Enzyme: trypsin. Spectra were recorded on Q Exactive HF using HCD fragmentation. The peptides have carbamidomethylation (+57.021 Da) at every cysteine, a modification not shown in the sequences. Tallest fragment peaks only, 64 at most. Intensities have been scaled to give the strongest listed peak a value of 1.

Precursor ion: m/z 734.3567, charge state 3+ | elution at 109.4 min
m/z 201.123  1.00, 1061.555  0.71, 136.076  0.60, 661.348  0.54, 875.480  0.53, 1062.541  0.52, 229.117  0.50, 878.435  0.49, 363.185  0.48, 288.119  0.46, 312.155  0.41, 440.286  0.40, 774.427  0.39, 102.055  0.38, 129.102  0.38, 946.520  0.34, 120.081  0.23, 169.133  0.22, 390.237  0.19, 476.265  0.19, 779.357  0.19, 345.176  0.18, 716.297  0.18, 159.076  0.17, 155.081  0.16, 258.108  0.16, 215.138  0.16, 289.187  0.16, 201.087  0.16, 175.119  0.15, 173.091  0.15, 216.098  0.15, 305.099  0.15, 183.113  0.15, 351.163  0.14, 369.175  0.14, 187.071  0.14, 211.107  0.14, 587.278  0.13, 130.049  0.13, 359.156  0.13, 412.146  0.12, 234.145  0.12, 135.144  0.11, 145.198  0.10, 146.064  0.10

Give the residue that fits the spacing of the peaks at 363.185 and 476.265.
The residue mass of leucine or isoleucine (L/I) is 113.084, which matches the gap of 113.080.

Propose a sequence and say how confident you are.
EVTGEAEGNGPVDATLNAIESK - very high

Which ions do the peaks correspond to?
234.145 y2 | 363.185 y3 | 476.265 y4 | 661.348 y6 | 774.427 y7 | 875.480 y8 | 946.520 y9 | 1061.555 y10 | 229.117 b2 | 587.278 b6 | 716.297 b7 | 129.102 y1-H2O | 345.176 y3-H2O | 173.091 y3-H2O²⁺ | 211.107 b2-H2O | 312.155 b3-H2O | 369.175 b4-H2O | 102.055 a1 | 201.123 a2 | 155.081 int. GP | 159.076 int. TG | 187.071 int. GE | 201.087 int. EA | 215.138 int. TL | 258.108 int. GEA | 288.119 int. TGE | 359.156 int. TGEA

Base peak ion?
Ion a2 is the peak at m/z 201.123: the first 2 residues (EV), charge 1+, minus CO.

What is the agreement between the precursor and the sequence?
The m/z calculates to 734.3571, so the error is -0.6 ppm.

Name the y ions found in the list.
y2, y3, y4, y6, y7, y8, y9 and y10.